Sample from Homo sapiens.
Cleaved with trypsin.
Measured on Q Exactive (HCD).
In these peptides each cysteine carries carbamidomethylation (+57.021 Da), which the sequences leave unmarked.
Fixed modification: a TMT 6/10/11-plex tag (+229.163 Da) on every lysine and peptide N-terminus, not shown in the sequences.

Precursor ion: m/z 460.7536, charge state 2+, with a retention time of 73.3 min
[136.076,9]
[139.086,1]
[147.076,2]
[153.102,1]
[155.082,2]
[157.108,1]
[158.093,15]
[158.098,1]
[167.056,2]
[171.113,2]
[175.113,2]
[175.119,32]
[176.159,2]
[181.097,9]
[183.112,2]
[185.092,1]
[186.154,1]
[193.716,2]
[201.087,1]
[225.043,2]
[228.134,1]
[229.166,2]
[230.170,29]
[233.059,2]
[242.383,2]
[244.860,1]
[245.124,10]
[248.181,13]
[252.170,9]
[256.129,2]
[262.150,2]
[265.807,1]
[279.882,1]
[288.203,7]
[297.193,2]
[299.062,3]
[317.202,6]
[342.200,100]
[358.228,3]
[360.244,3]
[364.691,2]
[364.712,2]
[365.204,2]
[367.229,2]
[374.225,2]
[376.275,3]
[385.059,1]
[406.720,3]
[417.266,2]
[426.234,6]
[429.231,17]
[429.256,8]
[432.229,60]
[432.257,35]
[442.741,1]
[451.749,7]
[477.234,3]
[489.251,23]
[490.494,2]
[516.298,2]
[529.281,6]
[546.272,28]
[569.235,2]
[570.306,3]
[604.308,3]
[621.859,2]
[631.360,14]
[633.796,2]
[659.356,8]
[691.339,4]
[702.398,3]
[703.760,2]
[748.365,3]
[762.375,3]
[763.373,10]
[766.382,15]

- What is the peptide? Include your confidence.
  - SGDGISR: probable

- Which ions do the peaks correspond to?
  157.11: y1-H2O
158.09: y1-NH3
175.12: y1
230.17: whole tag
245.12: y2-NH3
262.15: y2
317.20: b1
374.23: b2
432.26: y4
451.75: precursor-H2O++
489.25: b3
546.27: b4
604.31: y6
631.36: a5
659.36: b5

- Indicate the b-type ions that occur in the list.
  b1, b2, b3, b4 and b5.

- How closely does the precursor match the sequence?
  Calculated m/z 460.7536 implies an error of +0.1 ppm.

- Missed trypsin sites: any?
  No site was missed.

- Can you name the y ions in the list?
  y1, y2, y4 and y6.